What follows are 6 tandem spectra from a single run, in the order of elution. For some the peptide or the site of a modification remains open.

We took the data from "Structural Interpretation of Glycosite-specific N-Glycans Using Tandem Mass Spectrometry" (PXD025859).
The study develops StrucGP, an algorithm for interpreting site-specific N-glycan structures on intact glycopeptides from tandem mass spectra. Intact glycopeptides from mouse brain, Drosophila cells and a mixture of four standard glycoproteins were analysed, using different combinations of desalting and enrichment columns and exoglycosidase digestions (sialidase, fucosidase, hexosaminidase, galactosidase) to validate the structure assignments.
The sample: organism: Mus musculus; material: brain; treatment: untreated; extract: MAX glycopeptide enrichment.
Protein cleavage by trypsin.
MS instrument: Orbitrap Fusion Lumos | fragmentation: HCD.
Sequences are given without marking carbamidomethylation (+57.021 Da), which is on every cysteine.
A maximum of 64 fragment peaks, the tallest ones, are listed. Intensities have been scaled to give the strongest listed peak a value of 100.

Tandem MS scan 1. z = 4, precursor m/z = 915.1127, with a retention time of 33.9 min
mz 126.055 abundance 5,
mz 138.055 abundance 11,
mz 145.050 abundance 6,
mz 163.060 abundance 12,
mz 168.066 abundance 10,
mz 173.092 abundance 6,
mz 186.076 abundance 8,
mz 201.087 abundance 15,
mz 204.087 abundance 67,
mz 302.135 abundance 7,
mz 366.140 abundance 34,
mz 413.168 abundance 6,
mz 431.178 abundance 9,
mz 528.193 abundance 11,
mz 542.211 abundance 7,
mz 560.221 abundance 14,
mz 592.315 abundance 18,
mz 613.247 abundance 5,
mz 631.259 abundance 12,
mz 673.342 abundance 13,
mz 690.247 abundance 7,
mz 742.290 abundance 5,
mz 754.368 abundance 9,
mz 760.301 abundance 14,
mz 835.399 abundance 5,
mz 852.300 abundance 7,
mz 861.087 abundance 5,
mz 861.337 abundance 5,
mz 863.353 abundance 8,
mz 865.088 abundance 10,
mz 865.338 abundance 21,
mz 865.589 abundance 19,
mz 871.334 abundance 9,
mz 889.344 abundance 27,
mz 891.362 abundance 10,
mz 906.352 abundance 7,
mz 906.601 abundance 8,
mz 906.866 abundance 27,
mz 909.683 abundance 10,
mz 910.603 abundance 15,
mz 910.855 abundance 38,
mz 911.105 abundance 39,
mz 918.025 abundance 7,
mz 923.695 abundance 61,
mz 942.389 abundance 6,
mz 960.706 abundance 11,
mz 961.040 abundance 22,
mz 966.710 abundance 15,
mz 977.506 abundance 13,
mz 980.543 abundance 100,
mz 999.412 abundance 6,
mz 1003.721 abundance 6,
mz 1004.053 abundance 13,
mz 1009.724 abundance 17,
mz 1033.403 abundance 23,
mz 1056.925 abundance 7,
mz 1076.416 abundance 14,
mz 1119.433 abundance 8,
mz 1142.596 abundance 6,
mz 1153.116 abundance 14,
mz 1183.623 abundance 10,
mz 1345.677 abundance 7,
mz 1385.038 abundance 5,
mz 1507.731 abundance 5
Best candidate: AETEEAEEPEEDGEDNASGSASKHS[+79.9663]PTEDDESAK, 20%; AETEEAEEPEEDGEDNASGSASKHSPTEDDES[+79.9663]AK, 15%; AETEEAEEPEEDGEDNASGSAS[+79.9663]KHSPTEDDESAK, 5%; AETEEAEEPEEDGEDNASGS[+79.9663]ASKHSPTEDDESAK, 5%
The fragments leave the site open.
Ion assignments for the first candidate: a2 = 173.09, b2 = 201.09, b3 = 302.14, b4-H2O = 413.17, b4 = 431.18, int PEEDG = 528.19, b5-H2O = 542.21, b5 = 560.22, b6-H2O = 613.25, b6 = 631.26, b7-H2O = 742.29, b7 = 760.30, y16 2+ = 863.35, y32 4+ = 865.09, y32 4+ isotope = 865.34, y32 4+ 2nd isotope = 865.59, b8-H2O = 871.33, b8 = 889.34, y17 2+ = 906.87, parent-H2O 4+ = 910.60, parent-NH3 4+ = 910.86, parent-NH3 4+ isotope = 911.11, y26 3+ = 923.70, y18 2+ = 942.39, y27 3+ = 966.71, y19 2+ = 999.41, y28 3+ = 1009.72, y29 3+ = 1033.40, y20 2+ = 1056.93, y30 3+ = 1076.42, y31 3+ = 1119.43, y32 3+ = 1153.12, y26 2+ = 1385.04

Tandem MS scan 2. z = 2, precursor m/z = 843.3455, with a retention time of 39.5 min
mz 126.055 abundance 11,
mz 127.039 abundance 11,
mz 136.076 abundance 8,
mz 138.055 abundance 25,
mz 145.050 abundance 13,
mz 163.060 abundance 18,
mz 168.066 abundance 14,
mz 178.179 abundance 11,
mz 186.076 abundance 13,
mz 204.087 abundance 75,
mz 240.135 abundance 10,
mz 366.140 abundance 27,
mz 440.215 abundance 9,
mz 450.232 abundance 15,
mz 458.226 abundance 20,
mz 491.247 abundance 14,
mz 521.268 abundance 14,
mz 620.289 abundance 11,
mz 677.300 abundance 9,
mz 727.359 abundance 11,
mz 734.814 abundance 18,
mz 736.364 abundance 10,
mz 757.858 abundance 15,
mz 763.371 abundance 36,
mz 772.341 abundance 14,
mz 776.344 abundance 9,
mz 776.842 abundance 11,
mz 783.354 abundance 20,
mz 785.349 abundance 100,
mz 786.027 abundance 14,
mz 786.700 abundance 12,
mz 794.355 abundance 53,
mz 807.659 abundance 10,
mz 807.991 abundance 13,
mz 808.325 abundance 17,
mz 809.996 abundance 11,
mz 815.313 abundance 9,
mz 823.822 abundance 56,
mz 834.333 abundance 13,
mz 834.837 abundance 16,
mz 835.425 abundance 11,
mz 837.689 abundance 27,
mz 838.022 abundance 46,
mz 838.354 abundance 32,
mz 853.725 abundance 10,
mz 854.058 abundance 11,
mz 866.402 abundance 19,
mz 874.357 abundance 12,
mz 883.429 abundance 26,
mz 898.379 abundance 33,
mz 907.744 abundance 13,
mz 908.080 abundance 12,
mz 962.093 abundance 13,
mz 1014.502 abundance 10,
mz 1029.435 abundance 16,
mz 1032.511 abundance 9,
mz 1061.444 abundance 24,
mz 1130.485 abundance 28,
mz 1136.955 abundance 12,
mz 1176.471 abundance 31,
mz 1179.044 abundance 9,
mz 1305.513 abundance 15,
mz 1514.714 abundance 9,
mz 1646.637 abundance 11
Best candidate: TSTS[+79.9663]VTS[+79.9663]VNQASTSR, 30%; T[+79.9663]STSVTS[+79.9663]VNQASTSR, 25%; TS[+79.9663]TSVTS[+79.9663]VNQASTSR, 10%; TST[+79.9663]SVTS[+79.9663]VNQASTSR, 5%
The fragments leave the site open.
Ion assignments for the first candidate: y4 = 450.23, b5-H3PO4 = 458.23, y5 = 521.27, y7 = 763.37, parent-H3PO4 2+ = 794.36, parent-H2O 2+ = 834.33, parent-NH3 2+ = 834.84, y9 = 1029.44, y10-H3PO4 = 1032.51, y10 = 1130.49

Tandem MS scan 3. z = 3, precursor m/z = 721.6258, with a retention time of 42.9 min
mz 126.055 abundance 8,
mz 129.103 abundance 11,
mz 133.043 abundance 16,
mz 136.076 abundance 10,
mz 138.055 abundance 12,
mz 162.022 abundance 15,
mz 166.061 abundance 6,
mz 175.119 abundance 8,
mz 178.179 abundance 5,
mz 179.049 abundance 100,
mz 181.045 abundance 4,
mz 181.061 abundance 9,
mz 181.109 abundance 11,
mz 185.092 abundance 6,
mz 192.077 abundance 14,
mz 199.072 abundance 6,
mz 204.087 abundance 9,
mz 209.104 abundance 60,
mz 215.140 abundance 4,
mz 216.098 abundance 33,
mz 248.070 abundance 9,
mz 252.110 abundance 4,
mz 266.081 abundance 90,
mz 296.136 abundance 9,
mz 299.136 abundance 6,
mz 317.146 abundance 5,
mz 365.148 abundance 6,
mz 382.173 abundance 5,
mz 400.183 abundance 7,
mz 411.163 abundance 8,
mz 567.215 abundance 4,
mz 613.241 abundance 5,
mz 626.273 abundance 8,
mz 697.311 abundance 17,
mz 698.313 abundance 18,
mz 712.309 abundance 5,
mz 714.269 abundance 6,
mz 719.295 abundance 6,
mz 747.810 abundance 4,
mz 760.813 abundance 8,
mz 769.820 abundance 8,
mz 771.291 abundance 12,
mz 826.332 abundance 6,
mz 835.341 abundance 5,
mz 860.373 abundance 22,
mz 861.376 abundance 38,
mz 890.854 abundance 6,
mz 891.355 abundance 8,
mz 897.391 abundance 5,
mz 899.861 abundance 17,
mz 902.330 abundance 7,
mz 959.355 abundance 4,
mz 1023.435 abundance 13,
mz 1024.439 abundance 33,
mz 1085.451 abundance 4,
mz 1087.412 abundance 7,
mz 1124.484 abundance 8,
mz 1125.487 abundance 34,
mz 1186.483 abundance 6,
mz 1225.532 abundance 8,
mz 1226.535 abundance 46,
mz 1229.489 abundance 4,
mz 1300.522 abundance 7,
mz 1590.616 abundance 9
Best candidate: AHSDSSEGMGQVNHTMEVSC, 99%
Ion assignments: immonium C(cam) = 133.04, y1 = 179.05, a2 = 181.11, b2 = 209.10, y2-H2O = 248.07, int NH = 252.11, y2 = 266.08, b3 = 296.14, y3 = 365.15, b4 = 411.16, b6-H2O = 567.22, b7 = 714.27, b14 2+ = 719.30, b15-H2O 2+ = 760.81, b15 2+ = 769.82, b8 = 771.29, b16-H2O 2+ = 826.33, b16 2+ = 835.34, b17-H2O 2+ = 890.85, b17-NH3 2+ = 891.36, b17 2+ = 899.86, b9 = 902.33, b10 = 959.36, b11 = 1087.41, b12 = 1186.48, b13 = 1300.52

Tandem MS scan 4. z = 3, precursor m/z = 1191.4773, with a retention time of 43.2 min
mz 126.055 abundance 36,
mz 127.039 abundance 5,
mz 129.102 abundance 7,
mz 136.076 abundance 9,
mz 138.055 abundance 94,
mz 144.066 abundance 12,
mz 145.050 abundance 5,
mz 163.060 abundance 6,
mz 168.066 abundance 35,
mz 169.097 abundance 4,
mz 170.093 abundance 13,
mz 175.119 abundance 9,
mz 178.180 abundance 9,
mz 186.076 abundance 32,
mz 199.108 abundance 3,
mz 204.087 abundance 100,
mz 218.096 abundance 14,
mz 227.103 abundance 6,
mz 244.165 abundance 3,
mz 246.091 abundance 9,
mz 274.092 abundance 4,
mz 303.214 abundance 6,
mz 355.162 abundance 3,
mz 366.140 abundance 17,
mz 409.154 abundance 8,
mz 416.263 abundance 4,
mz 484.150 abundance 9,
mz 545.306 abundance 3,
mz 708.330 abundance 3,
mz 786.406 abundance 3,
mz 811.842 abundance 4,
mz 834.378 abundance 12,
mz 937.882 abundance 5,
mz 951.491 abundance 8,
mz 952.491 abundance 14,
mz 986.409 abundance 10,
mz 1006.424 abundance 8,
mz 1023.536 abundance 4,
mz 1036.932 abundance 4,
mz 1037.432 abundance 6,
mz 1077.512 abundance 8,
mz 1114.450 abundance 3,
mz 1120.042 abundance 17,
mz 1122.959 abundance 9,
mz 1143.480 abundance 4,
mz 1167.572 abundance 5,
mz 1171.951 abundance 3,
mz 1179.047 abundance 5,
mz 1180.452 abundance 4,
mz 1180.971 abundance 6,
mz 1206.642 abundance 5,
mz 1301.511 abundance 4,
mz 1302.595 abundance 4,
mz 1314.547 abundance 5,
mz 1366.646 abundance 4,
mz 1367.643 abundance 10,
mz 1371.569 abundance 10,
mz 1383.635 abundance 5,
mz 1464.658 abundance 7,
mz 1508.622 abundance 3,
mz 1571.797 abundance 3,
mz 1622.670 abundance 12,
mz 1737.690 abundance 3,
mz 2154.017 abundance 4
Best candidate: NMYSGGENVQMN[+0.9840]GDTPHDGGHGGGGHGDCEELQR at M+2, 85%
Ion assignments: immonium Y = 136.08, y1 = 175.12, a2 = 218.10, b2 = 246.09, b3 = 409.15, y3 = 416.26, y4 = 545.31, y16 2+ = 811.84, y6 = 834.38, y18 2+ = 937.88, y19 2+ = 986.41, y8 = 1006.42, y20 2+ = 1036.93, y20 2+ isotope = 1037.43, y22-NH3 2+ = 1114.45, y22 2+ = 1122.96, y9 = 1143.48, y23-NH3 2+ = 1171.95, y25-NH3 2+ = 1301.51, y12 = 1314.55, y13 = 1371.57, y14 = 1508.62, y16 = 1622.67, y17 = 1737.69

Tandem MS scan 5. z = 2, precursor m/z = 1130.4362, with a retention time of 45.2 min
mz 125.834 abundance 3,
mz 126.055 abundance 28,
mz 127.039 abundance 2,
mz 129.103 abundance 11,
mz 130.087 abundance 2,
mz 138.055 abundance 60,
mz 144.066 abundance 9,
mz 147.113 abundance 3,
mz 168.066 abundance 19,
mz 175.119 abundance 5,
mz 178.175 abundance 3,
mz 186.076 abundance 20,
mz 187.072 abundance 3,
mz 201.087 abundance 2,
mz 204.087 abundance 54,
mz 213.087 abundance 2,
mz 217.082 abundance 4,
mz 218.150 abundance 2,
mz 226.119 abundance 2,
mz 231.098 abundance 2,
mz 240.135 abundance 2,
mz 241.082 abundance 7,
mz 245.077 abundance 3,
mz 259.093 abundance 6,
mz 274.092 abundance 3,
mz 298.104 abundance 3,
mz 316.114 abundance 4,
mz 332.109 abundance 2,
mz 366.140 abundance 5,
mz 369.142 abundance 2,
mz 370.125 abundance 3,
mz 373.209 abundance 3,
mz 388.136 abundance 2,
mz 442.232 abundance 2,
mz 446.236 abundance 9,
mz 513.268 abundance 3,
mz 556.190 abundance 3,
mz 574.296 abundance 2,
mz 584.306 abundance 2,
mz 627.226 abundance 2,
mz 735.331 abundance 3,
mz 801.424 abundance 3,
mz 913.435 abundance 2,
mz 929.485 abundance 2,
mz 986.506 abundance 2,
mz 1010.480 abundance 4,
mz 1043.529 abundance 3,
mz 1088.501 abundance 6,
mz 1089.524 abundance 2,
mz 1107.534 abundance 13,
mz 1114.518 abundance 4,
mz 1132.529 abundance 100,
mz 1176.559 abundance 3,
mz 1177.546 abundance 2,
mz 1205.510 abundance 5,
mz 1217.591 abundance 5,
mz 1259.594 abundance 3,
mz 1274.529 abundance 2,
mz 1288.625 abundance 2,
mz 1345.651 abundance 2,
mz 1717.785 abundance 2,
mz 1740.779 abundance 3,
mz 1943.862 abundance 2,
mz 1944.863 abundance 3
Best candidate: EEEEGAAATS[+79.9663]PPAEEAAS[+79.9663]PEK, 80%
Ion assignments: y1-H2O = 129.10, y1-NH3 = 130.09, y1 = 147.11, a2 = 231.10, b2-H2O = 241.08, b2 = 259.09, b3-H2O = 370.13, y3 = 373.21, b3 = 388.14, y4-H3PO4 = 442.23, y5-H3PO4 = 513.27, b5-H2O = 556.19, y6-H3PO4 = 584.31, b6-H2O = 627.23, y9-H3PO4 = 913.44, y10-H3PO4 = 1010.48, y11-H3PO4 = 1107.53, y11 = 1205.51, y12-H3PO4 = 1274.53

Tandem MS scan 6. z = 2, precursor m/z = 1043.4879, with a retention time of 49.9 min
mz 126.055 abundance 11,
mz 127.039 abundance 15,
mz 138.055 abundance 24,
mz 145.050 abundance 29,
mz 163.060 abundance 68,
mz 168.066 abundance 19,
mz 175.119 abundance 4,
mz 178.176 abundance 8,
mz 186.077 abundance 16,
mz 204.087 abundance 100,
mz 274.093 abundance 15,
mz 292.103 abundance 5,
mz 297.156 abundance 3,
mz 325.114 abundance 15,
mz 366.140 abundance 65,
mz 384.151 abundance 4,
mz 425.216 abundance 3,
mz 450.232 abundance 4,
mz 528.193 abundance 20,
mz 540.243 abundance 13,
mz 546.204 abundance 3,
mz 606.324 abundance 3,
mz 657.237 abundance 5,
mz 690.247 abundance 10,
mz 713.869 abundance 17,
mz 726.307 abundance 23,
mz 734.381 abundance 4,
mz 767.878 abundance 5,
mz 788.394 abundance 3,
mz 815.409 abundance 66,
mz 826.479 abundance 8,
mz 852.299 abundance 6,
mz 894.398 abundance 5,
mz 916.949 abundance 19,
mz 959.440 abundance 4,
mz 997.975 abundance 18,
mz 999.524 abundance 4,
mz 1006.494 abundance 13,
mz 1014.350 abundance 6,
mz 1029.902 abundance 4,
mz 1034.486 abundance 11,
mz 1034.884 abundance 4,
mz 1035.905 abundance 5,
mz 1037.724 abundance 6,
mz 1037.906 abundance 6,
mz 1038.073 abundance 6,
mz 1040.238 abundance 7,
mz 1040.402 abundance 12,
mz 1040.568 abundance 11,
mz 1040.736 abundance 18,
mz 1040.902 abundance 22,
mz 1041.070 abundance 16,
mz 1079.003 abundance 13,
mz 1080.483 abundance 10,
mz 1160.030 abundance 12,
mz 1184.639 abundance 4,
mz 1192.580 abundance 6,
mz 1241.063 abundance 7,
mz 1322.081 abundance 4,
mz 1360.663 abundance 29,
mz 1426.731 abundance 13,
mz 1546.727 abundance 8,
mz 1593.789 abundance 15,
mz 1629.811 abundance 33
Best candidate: PAQQDGEPAWGSGAGAGVTSSR, 99%
Ion assignments: y1 = 175.12, b3 = 297.16, b4 = 425.22, y4 = 450.23, b5 = 540.24, y6 = 606.32, b7 = 726.31, y8 = 734.38, y9-NH3 = 788.39, b9 = 894.40, y20 2+ = 959.44, y12 = 1006.49, parent-H2O 2+ = 1034.49, b10 = 1080.48, y13 = 1192.58, y15 = 1360.66, y17 = 1546.73